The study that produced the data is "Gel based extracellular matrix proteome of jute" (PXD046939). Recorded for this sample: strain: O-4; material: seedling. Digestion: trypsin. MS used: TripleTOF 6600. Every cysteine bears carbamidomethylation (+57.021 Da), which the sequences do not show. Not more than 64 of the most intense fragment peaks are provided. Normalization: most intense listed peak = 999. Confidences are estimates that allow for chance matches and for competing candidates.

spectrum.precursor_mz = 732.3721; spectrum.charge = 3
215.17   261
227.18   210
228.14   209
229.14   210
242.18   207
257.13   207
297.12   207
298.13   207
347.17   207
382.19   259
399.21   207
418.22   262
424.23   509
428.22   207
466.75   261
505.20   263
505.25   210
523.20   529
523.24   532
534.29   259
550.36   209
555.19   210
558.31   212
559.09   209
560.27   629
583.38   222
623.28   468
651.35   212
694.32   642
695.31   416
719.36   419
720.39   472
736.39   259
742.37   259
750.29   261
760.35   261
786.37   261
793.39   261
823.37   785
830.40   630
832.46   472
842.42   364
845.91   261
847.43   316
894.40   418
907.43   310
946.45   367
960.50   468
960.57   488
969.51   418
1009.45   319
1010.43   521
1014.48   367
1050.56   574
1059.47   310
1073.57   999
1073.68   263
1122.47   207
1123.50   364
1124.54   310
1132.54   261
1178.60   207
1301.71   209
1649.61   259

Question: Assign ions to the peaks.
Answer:
y6	623.28
y7	694.32
y8	823.37
y9	894.40
y10	1009.45
y10++	505.20
y11	1122.47
b2	242.18
b4	534.29
b6	719.36
b7	847.43
b7++	424.23
b8	960.50
b9	1073.57
b11	1301.71
b11++	651.35
b7-NH3	830.40
b13-H2O++	742.37

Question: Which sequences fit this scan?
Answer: IKEYGQQLLLDAEATNGM[+15.9949]GK
Probability: 99%

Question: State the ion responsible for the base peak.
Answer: The m/z 1073.57 peak is b9, meaning the first 9 residues (IKEYGQQLL), charge 1+.

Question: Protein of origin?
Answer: Amidase (COLO4_17269, A0A1R3JDF8), residues 400 to 419.